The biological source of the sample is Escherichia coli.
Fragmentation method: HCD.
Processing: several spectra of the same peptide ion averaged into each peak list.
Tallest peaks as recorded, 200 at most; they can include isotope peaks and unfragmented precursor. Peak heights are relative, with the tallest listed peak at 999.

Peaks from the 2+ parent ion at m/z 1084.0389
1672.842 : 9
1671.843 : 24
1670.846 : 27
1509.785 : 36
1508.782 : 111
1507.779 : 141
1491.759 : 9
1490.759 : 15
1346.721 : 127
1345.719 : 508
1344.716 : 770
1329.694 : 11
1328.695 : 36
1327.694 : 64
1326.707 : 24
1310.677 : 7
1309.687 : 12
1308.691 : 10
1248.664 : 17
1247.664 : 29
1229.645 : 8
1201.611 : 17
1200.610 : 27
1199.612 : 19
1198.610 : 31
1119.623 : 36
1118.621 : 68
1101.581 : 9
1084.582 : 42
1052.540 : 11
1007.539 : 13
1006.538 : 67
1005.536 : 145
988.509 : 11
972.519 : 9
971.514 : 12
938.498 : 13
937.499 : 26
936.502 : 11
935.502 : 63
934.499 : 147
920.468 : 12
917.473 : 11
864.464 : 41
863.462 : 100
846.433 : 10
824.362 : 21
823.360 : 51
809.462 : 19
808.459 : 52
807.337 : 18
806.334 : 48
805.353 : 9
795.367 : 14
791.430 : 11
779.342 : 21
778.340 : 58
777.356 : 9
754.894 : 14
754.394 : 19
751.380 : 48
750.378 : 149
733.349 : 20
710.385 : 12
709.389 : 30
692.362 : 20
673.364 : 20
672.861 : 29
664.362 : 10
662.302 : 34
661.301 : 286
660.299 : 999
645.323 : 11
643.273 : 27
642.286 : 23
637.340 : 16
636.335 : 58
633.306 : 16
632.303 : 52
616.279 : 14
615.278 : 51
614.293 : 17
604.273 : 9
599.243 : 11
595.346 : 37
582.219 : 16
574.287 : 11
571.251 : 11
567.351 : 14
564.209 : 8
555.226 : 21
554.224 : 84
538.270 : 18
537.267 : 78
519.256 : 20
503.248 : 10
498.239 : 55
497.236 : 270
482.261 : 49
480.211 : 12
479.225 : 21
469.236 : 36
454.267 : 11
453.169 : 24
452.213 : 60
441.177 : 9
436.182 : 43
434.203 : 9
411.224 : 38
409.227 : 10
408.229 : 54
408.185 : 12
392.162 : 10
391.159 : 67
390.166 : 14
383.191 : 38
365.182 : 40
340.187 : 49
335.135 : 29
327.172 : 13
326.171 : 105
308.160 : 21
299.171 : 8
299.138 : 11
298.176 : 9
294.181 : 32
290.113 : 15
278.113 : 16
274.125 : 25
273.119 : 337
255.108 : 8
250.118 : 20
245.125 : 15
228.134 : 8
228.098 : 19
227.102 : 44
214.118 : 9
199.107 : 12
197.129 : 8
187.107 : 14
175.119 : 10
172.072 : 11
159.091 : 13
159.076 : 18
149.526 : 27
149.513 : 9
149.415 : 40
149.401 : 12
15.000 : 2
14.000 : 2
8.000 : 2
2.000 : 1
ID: Q[-17.0265]ITGNYYPELAALNVENFK
ID confidence: confident
Lower-ranked matches: none
PTMs: cyclisation to pyroglutamate on Q1
Chemical formula: C100H147N23O31
Calculated monoisotopic mass: 2166.0633 Da
Share of listed intensity explained: 85%
Protein: Outer membrane protein TolC (tolC, P02930)
Protein positions: 206-224
Organism: Escherichia coli
Stretches of unproven order: Q1-T3, E16-N17, F18-K19
Marked peaks:
- 294.181: y2
- 537.267: y4
- 636.335: y5
- 750.378: y6
- 863.462: y7
- 934.499: y8
- 1005.536: y9
- 1118.621: y10
- 1247.664: y11
- 1344.716: y12
- 672.861: y12 2+
- 1507.779: y13
- 754.394: y13 2+
- 1670.846: y14
- 326.171: b3
- 383.191: b4
- 497.236: b5
- 660.299: b6
- 823.360: b7
- 519.256: y4-H2O
- 733.349: y6-NH3
- 846.433: y7-NH3
- 917.473: y8-NH3
- 988.509: y9-NH3
- 1229.645: y11-H2O
- 1326.707: y12-H2O
- 1327.694: y12-NH3
- 1490.759: y13-NH3
- 308.160: b3-H2O
- 365.182: b4-H2O
- 479.225: b5-H2O
- 480.211: b5-NH3
- 642.286: b6-H2O
- 643.273: b6-NH3
- 805.353: b7-H2O
- 806.334: b7-NH3
- 197.129: a2
- 298.176: a3
- 469.236: a5
- 632.303: a6
- 795.367: a7
- 159.076: internal TG
- 172.072: internal GN
- 199.107: internal PE-CO
- 214.118: internal NV
- 227.102: internal PE
- 228.134: internal LN
- 250.118: internal NY-CO
- 255.108: internal TGN-H2O
- 273.119: internal TGN
- 278.113: internal NY
- 299.171: internal ALN
- 335.135: internal GNY
- 340.187: internal PEL
- 390.166: internal YPE
- 391.159: internal ENF
- 411.224: internal PELA
- 436.182: internal TGNY
- 441.177: internal NYY
- 482.261: internal PELAA
- 503.248: internal YPEL
- 595.346: internal PELAAL
- 274.125: internal TGN isotope
- 327.172: b3 isotope
- 392.162: internal ENF isotope
- 498.239: b5 isotope
- 538.270: y4 isotope
- 633.306: a6 isotope
- 637.340: y5 isotope
- 661.301: b6 isotope
- 662.302: b6 2nd isotope
- 673.364: y12 2+ isotope
- 751.380: y6 isotope
- 754.894: y13 2+ isotope
- 807.337: b7-NH3 isotope
- 824.362: b7 isotope
- 864.464: y7 isotope
- 935.502: y8 isotope
- 936.502: y8 2nd isotope
- 1006.538: y9 isotope
- 1007.539: y9 2nd isotope
- 1119.623: y10 isotope
- 1248.664: y11 isotope
- 1328.695: y12-NH3 isotope
- 1329.694: y12-NH3 2nd isotope
- 1345.719: y12 isotope
- 1346.721: y12 2nd isotope
- 1491.759: y13-NH3 isotope
- 1508.782: y13 isotope
- 1509.785: y13 2nd isotope
- 1671.843: y14 isotope
- 1672.842: y14 2nd isotope